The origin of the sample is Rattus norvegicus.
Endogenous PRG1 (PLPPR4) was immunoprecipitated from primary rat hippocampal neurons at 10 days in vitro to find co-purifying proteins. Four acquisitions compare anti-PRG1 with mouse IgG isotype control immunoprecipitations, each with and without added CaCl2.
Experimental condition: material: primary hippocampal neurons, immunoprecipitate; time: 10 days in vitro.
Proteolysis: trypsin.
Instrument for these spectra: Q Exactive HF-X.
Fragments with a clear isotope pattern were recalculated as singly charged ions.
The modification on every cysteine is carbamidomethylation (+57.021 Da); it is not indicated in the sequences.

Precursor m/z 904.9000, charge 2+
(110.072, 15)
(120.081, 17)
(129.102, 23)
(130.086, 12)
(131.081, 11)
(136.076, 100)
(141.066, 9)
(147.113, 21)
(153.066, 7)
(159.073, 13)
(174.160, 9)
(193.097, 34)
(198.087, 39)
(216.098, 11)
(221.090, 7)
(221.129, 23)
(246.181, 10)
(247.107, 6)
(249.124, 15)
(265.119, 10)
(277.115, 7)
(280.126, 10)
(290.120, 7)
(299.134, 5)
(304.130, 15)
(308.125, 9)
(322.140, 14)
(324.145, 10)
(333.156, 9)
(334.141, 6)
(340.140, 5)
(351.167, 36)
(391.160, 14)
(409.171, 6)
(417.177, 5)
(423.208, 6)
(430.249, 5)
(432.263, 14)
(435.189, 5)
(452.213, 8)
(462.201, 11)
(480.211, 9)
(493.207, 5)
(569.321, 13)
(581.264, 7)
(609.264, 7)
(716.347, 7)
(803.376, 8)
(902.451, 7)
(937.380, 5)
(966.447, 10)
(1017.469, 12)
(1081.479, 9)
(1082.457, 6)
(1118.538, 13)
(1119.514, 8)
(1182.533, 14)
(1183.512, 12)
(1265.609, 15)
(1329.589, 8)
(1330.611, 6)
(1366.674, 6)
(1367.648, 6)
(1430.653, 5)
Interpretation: ASGYTFTDYAM[Dioxidation]HWVK [90%]
Mods: dioxidation on M11 | Molecular formula: C83H113N19O25S | Theoretical neutral mass: 1807.7876 Da | Mass error: -1.2 ppm | Explained intensity: 68% | Bonds covered: 12 of 14 | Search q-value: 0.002 | Neutral mass: 1807.785 Da
Interpreted peaks: 147.113 -> y1 | 246.181 -> y2 | 432.263 -> y3 | 569.321 -> y4 | 803.376 -> y6 | 966.447 -> y7 | 1081.479 -> y8 | 1182.533 -> y9 | 1329.589 -> y10 | 1430.653 -> y11 | 159.073 -> b2 | 216.098 -> b3 | 480.211 -> b5 | 129.102 -> y1-H2O | 130.086 -> y1-NH3 | 141.066 -> b2-H2O | 198.087 -> b3-H2O | 462.201 -> b5-H2O | 609.264 -> b6-H2O | 131.081 -> a2 | 452.213 -> a5 | 193.097 -> internal GY-CO | 221.090 -> internal GY | 221.129 -> internal TF-CO | 247.107 -> internal YT-H2O | 249.124 -> internal TF | 265.119 -> internal YT | 304.130 -> internal GYT-H2O | 308.125 -> internal SGY | 322.140 -> internal GYT | 324.145 -> internal HW | 409.171 -> internal SGYT | 110.072 -> imm. H | 120.081 -> imm. F | 136.076 -> imm. Y